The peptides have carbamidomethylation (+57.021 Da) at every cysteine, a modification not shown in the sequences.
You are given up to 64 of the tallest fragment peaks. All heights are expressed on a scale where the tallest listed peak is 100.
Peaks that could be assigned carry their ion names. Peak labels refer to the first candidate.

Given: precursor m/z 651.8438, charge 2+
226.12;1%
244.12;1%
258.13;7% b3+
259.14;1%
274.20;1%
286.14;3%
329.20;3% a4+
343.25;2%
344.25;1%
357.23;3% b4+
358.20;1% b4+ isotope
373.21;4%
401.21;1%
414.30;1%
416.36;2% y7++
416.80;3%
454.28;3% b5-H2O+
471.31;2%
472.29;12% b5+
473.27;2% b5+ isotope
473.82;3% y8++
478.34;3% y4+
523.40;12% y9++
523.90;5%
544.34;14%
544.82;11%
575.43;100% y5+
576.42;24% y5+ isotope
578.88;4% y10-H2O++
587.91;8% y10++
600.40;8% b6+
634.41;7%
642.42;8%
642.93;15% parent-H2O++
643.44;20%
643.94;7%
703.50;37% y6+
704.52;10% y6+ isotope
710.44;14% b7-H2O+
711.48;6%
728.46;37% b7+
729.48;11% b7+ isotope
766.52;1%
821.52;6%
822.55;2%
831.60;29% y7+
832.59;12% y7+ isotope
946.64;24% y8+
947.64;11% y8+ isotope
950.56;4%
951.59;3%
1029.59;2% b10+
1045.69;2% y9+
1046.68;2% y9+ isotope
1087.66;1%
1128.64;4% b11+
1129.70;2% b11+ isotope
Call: AGEVDKQPGFVR
Match confidence: firm
Mods: none
Monoisotopic mass: 1301.6728 Da
From protein: Antibiotic biosynthesis monooxygenase (BAE27_05600, A0A1E7YNW5)
Protein positions: 27-38
Organism: Acidithiobacillus caldus
Order not shown by the fragments: A1-G2, G9-F10

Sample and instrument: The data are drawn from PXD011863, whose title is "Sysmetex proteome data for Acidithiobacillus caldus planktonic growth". The material is from Acidithiobacillus caldus. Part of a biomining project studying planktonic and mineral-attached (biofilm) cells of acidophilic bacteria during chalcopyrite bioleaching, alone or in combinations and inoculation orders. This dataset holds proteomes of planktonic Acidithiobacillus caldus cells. Sample details: material: planktonic cells. Peptides were produced with trypsin as the protease. Measured on LTQ Orbitrap Elite. MS2 resolution: low (0.5 m/z tolerance).